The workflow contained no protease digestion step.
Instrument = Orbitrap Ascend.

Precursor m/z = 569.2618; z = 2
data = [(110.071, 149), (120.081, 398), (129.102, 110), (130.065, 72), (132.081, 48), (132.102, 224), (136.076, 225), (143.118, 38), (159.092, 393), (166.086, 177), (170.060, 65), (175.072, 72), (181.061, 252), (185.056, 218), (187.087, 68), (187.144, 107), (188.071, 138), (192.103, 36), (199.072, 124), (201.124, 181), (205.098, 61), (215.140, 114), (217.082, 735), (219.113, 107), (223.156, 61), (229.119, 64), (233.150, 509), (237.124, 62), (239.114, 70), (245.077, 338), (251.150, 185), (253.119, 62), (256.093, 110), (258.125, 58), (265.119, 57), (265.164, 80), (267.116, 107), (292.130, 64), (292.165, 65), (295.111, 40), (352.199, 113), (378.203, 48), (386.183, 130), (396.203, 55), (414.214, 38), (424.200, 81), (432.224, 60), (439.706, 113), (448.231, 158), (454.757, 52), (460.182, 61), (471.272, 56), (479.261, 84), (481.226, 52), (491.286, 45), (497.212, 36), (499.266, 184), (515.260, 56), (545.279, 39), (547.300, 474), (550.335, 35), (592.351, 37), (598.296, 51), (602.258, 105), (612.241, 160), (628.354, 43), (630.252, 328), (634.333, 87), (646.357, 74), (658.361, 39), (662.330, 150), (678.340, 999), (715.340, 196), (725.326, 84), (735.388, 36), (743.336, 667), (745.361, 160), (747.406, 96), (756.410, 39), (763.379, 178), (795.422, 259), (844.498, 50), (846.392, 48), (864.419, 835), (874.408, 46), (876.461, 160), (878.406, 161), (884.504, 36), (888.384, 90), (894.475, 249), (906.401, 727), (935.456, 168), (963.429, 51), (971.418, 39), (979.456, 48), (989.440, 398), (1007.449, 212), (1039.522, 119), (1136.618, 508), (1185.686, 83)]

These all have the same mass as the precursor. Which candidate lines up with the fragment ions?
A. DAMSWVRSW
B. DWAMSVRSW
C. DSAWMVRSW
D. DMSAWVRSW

C, which is DSAWMVRSW.

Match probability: 99%
Assigned peaks: imm. W (159.092), a2 (175.072), b2-H2O (185.056), y1-H2O (187.087), y1 (205.098), b3-H2O (256.093), y2 (292.130), y6-NH3(2+) (424.200), y3 (448.231), b4 (460.182), y4 (547.300), y5 (678.340), b7 (846.392), y6 (864.419), y7 (935.456)
Probably mixed in: DEFTHLYTL (2+), giving y1 (132.102), y2 (233.150), b2 (245.077), b5 (630.252), y5 (646.357), b6 (743.336), y6 (747.406), y7 (894.475), b7 (906.401), b8 (1007.449)